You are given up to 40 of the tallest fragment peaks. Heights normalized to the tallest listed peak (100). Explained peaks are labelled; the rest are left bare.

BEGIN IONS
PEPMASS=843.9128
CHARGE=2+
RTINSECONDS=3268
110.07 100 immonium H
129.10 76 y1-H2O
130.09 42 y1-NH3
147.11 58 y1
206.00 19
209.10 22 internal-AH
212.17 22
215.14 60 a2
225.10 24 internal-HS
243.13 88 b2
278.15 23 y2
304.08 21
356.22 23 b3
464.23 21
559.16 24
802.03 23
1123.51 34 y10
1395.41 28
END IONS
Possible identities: {"EILAHSDICQVEAMK": 0.90}
Mods: none; Formula: C71H119N19O24S2; Monoisotopic mass: 1685.8117 Da; Precursor error: -0.4 ppm; Bonds covered: 5 of 14; From protein: GMP synthase [glutamine-hydrolyzing] subunit A (guaAA, Q58970); Organism: Methanocaldococcus jannaschii; Measured neutral mass: 1685.811 Da; Order not fixed by the main ion series: E1-I2, A4-H5, S6-A13

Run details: Derived from Methanocaldococcus jannaschii. Conditions of this sample: material: purified recombinant glutamine amidotransferase, in-gel tryptic peptides; genotype: D110N substitution. Peptides were generated by digestion with trypsin. The instrument was Q Exactive HF.